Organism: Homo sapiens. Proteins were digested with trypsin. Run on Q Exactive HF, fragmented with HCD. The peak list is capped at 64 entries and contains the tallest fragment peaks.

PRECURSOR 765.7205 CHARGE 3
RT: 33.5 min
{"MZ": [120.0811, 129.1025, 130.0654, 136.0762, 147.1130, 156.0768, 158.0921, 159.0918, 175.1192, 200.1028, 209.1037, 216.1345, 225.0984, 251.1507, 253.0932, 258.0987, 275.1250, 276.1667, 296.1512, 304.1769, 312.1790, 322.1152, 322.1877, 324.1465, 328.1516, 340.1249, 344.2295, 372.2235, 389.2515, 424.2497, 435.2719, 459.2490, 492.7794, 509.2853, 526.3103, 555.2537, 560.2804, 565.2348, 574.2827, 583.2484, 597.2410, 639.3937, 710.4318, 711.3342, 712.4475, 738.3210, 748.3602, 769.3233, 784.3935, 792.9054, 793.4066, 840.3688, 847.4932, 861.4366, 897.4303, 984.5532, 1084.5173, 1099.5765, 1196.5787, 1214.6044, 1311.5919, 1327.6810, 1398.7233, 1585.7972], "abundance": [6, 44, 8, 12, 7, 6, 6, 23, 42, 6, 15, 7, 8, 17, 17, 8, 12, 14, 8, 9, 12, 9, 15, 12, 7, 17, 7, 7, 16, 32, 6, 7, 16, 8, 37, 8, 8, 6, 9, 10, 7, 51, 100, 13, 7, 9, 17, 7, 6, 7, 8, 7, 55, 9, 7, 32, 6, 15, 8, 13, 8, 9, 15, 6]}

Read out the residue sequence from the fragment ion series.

A precursor at m/z 765.7205 with charge 3+ means a neutral mass of 2294.140 Da.

y-ion ladder, read starting at the C-terminus, from H2O plus a proton (19.018):
y1 175.1192: +156.1014 = R
y2 276.1667: +101.0475 = T
y3 389.2515: +113.0848 = L/I
y4 526.3103: +137.0588 = H
y5 639.3937: +113.0834 = L/I
y6 710.4318: +71.0381 = A
y7 847.4932: +137.0614 = H
y8 984.5532: +137.0600 = H
y9 1099.5765: +115.0233 = D
y10 1214.6044: +115.0279 = D
y11 1327.6810: +113.0766 = L/I
y12 1398.7233: +71.0423 = A
From the final y ion to the full peptide (MH+): 896.42 = an unread stretch

Reading the b ions from the N-terminus, with a proton (1.007) as the start:
b2 216.1345: +215.1272 = a mass that would fit K + S
b? 372.2235: +156.0890 = a mass that would fit R, or G + V
b? 574.2827: +202.0592 = a mass that would fit A + M, or C + V, or D + S
b? 897.4303: +323.1476 = a mass that would fit H + W
b? 1196.5787: +299.1484 = a mass that would fit L/I + W
b? 1311.5919: +115.0132 = D

That gives [gap 215.1272][gap 156.0890][gap 202.0592][gap 323.1476]ALDDHHALHLTR; these steps do not settle the rest. Read L as L or I.

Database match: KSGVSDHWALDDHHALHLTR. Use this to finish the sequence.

215.1272: KS, 215.127 by calculation
156.0890: GV, 156.090 by calculation
202.0592: SD, 202.059 by calculation
323.1476: HW, 323.138 by calculation
The whole peptide comes to 2294.130 Da, against 2294.140 measured.

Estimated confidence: almost certain
Fragment matches:
158.0921	y1-NH3
159.0918	Imm-W
175.1192	y1
209.1037	internal-HA
216.1345	b2
225.0984	internal-DH-CO
251.1507	internal-LH
253.0932	internal-DH
275.1250	internal-HH
276.1667	y2
296.1512	internal-HW-CO
322.1152	internal-SDH-H2O
322.1877	internal-HAL
324.1465	internal-HW
340.1249	internal-SDH
344.2295	a4
372.2235	b4
389.2515	y3
424.2497	y7^2+
435.2719	internal-ALHL
459.2490	internal-HHAL
492.7794	y8^2+
509.2853	y4-NH3
526.3103	y4
574.2827	b6
639.3937	y5
710.4318	y6
784.3935	y13-NH3^2+
792.9054	y13^2+
793.4066	y13^2+ isotope
847.4932	y7
861.4366	y14^2+
897.4303	b8
984.5532	y8
1099.5765	y9
1196.5787	b11
1214.6044	y10
1311.5919	b12
1327.6810	y11
1398.7233	y12